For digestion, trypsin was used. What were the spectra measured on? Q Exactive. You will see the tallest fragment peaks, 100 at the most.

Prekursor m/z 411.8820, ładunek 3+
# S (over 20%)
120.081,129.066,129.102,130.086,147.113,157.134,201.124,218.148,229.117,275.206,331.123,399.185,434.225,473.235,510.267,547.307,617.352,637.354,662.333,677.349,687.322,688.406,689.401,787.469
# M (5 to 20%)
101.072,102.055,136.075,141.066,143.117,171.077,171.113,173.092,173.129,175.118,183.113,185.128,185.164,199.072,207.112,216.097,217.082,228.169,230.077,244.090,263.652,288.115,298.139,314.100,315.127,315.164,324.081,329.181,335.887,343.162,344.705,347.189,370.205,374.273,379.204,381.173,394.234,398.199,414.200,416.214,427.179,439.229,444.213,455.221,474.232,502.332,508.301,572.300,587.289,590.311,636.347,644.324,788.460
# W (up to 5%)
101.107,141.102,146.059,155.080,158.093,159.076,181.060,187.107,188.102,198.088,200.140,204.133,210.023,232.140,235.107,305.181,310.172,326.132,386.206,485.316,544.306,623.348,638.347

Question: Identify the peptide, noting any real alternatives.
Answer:
1) KTADGVDLSEAK, probability 0.99

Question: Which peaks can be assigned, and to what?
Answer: 101.107 a1, 102.055 E immonium, 129.102 y1-H2O, 130.086 y1-NH3, 147.113 y1, 200.140 y2-H2O, 201.124 y2-NH3, 218.148 y2, 244.090 int. ADG, 288.115 int. TAD, 329.181 y3-H2O, 343.162 int. ADGV, 347.189 y3, 398.199 b4-H2O, 399.185 b4-NH3, 416.214 b4, 434.225 y4, 455.221 b5-H2O, 473.235 b5, 544.306 a6, 547.307 y5, 572.300 b6, 644.324 y6-H2O, 662.333 y6, 687.322 b7
Likely also present: TNDLVADQVKK, charge 3, m/z 410.89; its peaks: 216.097 b2, 275.206 y2, 331.123 b3, 374.273 y3, 502.332 y4, 787.469 y7